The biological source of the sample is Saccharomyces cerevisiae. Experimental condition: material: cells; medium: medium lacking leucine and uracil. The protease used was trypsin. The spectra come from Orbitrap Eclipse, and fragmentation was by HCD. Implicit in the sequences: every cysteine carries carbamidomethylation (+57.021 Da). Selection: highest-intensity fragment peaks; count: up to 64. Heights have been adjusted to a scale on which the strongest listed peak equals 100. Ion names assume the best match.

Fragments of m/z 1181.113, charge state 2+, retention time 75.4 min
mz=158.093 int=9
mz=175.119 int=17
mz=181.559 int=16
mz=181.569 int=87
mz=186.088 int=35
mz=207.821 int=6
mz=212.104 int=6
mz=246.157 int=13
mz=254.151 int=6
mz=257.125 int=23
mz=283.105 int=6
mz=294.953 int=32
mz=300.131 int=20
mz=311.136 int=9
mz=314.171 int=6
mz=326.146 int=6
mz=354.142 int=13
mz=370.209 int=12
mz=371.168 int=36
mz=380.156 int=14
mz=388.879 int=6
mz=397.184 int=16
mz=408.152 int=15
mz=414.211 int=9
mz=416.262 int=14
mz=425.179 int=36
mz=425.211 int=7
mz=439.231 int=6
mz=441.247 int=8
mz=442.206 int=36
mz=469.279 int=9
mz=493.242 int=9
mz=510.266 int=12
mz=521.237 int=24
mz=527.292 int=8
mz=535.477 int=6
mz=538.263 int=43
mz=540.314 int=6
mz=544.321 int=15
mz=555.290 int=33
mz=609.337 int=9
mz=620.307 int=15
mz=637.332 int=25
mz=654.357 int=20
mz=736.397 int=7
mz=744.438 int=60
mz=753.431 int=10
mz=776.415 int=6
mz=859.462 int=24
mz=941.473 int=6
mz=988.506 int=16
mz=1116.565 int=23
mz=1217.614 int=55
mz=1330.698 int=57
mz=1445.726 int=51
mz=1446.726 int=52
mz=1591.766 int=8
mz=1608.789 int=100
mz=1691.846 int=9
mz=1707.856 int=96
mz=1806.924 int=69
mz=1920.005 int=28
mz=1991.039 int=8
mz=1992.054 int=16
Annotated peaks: 1608.789 y(13), 1707.856 y(14), 1806.924 y(15), 744.438 y(6), 1330.698 y(11), 1217.614 y(10), 1446.726 y(12) iso1, 1445.726 y(12), 538.263 b(6)-NH3, 425.179 b(5)-NH3, 442.206 b(5), 371.168 b(4), 186.088 b(2), 555.290 b(6), 1920.005 y(16), 637.332 b(7)-NH3, 859.462 y(7), 257.125 internal ANA, 1116.565 y(9), 300.131 b(3), 654.357 b(7), 175.119 y(1), 1992.054 y(17) iso1, 988.506 y(8), 544.321 y(4), 416.262 y(3), 246.157 y(2), 354.142 b(4)-NH3, 370.209 internal QK[+42.0106]A, 753.431 b(8), 158.093 a(2), 414.211 a(5), 1991.039 y(17), 1591.766 y(13)-NH3, 527.292 y(4)-NH3, 736.397 b(8)-NH3, 283.105 b(3)-NH3
Peptide call: NANAALVVYDITQEDSLQK[+42.0106]AR (prob. 99%)
Modifications: acetylation on K19; Share of listed intensity explained: 76%; Backbone bonds with an ion: 18 of 20; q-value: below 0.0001; Organism: Saccharomyces cerevisiae; Observed mass: 2360.211 Da; Order not fixed by the main ion series: N1-A2, S16-L17